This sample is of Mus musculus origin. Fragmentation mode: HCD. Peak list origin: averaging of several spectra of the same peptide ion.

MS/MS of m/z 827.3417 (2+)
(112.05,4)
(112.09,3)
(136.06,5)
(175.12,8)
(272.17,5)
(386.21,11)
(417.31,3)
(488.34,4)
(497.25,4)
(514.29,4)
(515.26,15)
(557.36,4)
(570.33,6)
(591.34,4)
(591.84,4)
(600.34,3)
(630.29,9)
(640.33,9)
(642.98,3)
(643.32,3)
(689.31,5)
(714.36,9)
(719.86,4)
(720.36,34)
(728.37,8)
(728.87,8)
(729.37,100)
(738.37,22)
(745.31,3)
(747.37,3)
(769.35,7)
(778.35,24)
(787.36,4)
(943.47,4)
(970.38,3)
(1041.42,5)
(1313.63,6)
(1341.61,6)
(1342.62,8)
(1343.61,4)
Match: [iTRAQ4plex]-K[iTRAQ4plex]AS[Phospho]SS[Phospho]DDEGGPR
Confidence in the match: weak, 45%
Other possibilities: [iTRAQ4plex]-K[iTRAQ4plex]AS[Phospho]S[Phospho]SDDEGGPR (weak, 40%); [iTRAQ4plex]-K[iTRAQ4plex]ASS[Phospho]S[Phospho]DDEGGPR (very weak, 10%)
The peaks do not settle the modification site.
Protein: A-kinase anchor protein 12 (Akap12, Q9WTQ5)
Organism: Mus musculus
Ions assigned under the best match: imm(R-NH3) at 112.09 | y1 at 175.12 | y2 at 272.17 | y4 at 386.21 | b1 at 417.31 | b2 at 488.34 | y5-H2O at 497.25 | y5 at 515.26 | b3-H3PO4 at 557.36 | y6 at 630.29 | y7 at 745.31 | precursor-H3PO4(2+) at 778.35